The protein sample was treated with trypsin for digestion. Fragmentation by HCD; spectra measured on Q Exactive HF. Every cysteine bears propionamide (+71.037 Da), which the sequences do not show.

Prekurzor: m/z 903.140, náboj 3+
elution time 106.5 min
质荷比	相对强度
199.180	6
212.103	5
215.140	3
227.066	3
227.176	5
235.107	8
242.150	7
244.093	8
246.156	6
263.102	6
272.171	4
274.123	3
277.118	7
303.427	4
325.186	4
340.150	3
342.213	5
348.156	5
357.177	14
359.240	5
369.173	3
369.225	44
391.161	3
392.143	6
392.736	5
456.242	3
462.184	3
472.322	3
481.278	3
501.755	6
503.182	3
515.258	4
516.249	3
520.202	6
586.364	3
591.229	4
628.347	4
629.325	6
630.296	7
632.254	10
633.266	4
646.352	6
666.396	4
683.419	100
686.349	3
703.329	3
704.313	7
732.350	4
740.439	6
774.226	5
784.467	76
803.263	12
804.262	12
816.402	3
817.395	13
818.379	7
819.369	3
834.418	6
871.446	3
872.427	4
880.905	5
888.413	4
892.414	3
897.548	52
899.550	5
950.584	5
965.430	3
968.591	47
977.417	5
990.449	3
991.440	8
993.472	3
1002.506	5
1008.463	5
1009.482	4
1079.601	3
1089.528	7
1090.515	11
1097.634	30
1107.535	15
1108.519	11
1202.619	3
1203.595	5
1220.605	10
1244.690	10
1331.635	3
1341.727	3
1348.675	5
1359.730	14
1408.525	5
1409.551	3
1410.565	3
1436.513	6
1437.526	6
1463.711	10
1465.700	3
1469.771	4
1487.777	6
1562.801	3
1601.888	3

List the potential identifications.
ILGNTFGMCVLQDFEALTPNLLAR [very high]

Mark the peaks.
* 199.180 = a2
* 212.103 = PN internal
* 215.140 = LT internal
* 227.176 = b2
* 235.107 = DF-CO internal
* 242.150 = LQ internal
* 244.093 = QD internal
* 246.156 = y2
* 263.102 = DF internal
* 274.123 = CV internal
* 277.118 = FE internal
* 325.186 = PNL internal
* 342.213 = y6^2
* 348.156 = FEA internal
* 357.177 = LQD internal
* 359.240 = y3
* 391.161 = QDF internal
* 392.143 = DFE internal
* 392.736 = y7^2
* 456.242 = VLQD internal
* 462.184 = GMCV internal
* 472.322 = y4
* 481.278 = b5-H2O
* 520.202 = QDFE internal
* 586.364 = y5
* 628.347 = b6-H2O
* 629.325 = b6-NH3
* 646.352 = b6
* 666.396 = y6-NH3
* 683.419 = y6
* 686.349 = b7-NH3
* 784.467 = y7
* 816.402 = b8-H2O
* 817.395 = b8-NH3
* 834.418 = b8
* 897.548 = y8
* 950.584 = y9-H2O
* 968.591 = y9
* 990.449 = b9-H2O
* 991.440 = b9-NH3
* 1008.463 = b9
* 1079.601 = y10-H2O
* 1089.528 = b10-H2O
* 1090.515 = b10-NH3
* 1097.634 = y10
* 1107.535 = b10
* 1202.619 = b11-H2O
* 1203.595 = b11-NH3
* 1220.605 = b11
* 1244.690 = y11
* 1331.635 = b12-NH3
* 1341.727 = y12-H2O
* 1348.675 = b12
* 1359.730 = y12
* 1463.711 = b13
* 1469.771 = y13-H2O
* 1487.777 = y13

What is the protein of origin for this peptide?
RNA cytidine acetyltransferase (NAT10, Q9H0A0), residues 113 to 136.

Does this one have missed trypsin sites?
None.

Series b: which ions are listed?
b2, b6, b8, b9, b10, b11, b12 and b13.

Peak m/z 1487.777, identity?
Ion y13 is the peak at m/z 1487.777: the last 13 residues (QDFEALTPNLLAR), charge 1+.